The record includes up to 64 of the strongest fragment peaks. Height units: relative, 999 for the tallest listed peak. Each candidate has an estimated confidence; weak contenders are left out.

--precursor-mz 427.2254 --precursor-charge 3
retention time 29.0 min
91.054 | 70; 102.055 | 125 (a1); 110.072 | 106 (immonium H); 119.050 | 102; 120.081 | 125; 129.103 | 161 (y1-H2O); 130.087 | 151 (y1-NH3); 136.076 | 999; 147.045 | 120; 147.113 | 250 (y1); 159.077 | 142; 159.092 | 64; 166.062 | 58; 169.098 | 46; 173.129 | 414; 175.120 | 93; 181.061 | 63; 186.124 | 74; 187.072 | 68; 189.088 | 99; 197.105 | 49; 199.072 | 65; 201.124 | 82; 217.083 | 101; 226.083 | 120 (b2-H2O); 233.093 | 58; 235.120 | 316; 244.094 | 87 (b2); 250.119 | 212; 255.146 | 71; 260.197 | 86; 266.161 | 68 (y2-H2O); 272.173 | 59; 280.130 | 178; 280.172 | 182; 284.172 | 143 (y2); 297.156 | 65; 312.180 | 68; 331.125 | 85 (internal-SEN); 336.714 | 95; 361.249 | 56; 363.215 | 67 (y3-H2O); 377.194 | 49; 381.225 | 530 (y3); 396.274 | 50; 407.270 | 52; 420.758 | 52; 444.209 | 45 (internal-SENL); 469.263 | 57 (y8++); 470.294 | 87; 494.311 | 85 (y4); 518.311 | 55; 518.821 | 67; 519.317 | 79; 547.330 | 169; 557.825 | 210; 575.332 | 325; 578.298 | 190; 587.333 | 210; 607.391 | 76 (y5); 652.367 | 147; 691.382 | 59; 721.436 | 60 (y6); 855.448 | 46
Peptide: ENVSENLIPHK (prob. 0.99)
Theoretical neutral mass: 1278.6568 Da; Precursor error: -1.9 ppm; Backbone bonds with an ion: 8 of 10; Residues whose order the peaks leave open: E1-N2, S4-E5

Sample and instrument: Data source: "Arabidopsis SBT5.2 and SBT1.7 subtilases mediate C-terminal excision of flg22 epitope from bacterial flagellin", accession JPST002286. Recorded for this sample: organism: Arabidopsis thaliana; strain: Columbia; material: submerged culture medium; genotype: wild type; medium: B5 liquid medium with 1% sucrose; extract: Lys-C/trypsin digest. The protease here was trypsin. Measured on Q Exactive (HCD).